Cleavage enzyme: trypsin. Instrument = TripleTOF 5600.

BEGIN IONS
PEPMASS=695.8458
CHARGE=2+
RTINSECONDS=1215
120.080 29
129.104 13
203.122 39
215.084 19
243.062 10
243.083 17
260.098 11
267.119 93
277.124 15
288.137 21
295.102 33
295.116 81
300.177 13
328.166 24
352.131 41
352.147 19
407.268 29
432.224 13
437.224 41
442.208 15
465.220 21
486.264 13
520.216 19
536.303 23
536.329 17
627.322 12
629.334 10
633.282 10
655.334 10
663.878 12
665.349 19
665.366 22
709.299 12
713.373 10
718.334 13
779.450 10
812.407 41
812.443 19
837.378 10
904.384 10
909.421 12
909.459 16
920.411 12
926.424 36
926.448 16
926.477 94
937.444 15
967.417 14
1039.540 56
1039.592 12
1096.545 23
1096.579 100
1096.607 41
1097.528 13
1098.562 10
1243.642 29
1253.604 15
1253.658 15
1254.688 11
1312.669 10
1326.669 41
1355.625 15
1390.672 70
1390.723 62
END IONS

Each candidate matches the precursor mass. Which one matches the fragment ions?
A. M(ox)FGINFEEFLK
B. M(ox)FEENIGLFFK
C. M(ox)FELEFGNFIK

A fits best.

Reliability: firm, 99%
Annotation: 407.268: y3, 536.303: y4, 665.349: y5, 812.407: y6, 926.448: y7, 1039.540: y8, 1096.579: y9, 1243.642: y10, 295.116: b2, 352.131: b3, 465.220: b4, 909.421: y7-NH3, 709.299: b6-NH3, 920.411: b8-CH4SO, 267.119: a2, 437.224: a4, 1390.672: p, 432.224: FGIN internal, 120.080: immonium F